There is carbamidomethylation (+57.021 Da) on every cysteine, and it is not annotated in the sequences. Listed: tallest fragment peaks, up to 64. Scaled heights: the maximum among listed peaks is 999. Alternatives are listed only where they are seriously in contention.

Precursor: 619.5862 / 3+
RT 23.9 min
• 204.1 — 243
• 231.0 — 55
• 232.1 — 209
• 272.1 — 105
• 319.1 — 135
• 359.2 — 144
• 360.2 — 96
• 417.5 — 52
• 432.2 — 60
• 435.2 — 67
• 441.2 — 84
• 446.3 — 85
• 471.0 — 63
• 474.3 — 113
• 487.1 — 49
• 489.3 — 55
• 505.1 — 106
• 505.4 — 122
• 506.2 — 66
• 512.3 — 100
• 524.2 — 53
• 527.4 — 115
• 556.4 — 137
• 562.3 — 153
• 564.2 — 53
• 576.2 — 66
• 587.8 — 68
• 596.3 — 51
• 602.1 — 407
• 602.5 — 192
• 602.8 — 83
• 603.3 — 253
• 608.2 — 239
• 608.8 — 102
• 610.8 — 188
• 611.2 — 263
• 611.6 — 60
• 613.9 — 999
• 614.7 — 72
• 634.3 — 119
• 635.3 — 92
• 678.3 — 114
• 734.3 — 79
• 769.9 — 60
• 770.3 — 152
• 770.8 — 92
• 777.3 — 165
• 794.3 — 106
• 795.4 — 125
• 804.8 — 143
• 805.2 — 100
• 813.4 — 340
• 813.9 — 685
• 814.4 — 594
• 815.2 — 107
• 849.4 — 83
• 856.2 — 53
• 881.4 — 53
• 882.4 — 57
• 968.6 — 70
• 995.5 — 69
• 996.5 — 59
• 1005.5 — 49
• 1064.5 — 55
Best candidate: CASGDKDQGGSCETWAK
Match confidence: very high
Modifications: only the fixed ones
Calculated mass: 1855.7465 Da
Mass error: -5.2 ppm
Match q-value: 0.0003
Neutral mass: 1855.737 Da
Order not fixed by the main ion series: G4-D7, T14-A16
Assignments:
| m/z | ion |
|---|---|
| 204.1 | a2 |
| 232.1 | b2 |
| 319.1 | b3 |
| 441.2 | y7^2 |
| 505.4 | y4 |
| 562.3 | y10^2 |
| 602.1 | b6-17 |
| 613.9 | precursor-18^3 |
| 634.3 | y5 |
| 734.3 | b7 |
| 770.3 | y14^2 |
| 777.3 | y6-17 |
| 794.3 | y6 |
| 813.4 | y15^2 |
| 849.4 | y16^2 |
| 856.2 | b16^2 |
| 881.4 | y7 |
| 995.5 | y9 |

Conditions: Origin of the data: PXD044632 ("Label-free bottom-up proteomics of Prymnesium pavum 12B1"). Source organism: Prymnesium parvum. Proteins were digested with trypsin. Instrument and fragmentation method: Orbitrap Fusion, CID. The fragment scans are low resolution (about ±0.5 m/z).